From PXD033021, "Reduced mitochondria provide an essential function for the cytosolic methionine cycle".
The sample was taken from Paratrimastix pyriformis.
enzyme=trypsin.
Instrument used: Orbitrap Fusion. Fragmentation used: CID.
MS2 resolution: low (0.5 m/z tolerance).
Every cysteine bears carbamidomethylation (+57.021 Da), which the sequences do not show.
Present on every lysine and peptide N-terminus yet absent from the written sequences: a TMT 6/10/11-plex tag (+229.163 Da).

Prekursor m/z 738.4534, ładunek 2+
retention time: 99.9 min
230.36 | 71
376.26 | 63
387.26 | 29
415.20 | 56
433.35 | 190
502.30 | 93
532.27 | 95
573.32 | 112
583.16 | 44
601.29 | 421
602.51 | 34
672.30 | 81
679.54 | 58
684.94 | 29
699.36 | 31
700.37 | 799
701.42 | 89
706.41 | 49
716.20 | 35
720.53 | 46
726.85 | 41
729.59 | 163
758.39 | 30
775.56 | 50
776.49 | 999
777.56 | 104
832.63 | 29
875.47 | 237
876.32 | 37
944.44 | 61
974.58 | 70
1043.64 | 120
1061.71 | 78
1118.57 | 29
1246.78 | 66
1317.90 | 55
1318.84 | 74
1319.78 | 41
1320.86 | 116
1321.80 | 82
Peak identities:
376.26 → y1 +K
433.35 → y2 +G
532.27 → y3 +V
679.54 → y4 +F
776.49 → y5 +P
875.47 → y6 +V
974.58 → y7 +V
1061.71 → y8 +S
502.30 → b3 +GQS
601.29 → b4 +V
700.37 → b5 +V
944.44 → b7 +PF
1043.64 → b8 +V
758.39 → y5-H2O
583.16 → b4-H2O
387.26 → a2
573.32 → a4
672.30 → a5
729.59 → p-H2O^2
701.42 → b5 M+1
777.56 → y5 M+1
876.32 → y6 M+1
Rank 1: GQSVVPFVGK
Est. probability: 99%
Formula: C63[13C]8H116N14[15N]2O17
Monoisotopic mass: 1474.8913 Da
Mass error: +0.6 ppm
Protein: Inosine triphosphate pyrophosphatase (PAPYR_8780, A0ABQ8UFI1)
Stretches of unproven order: G1-Q2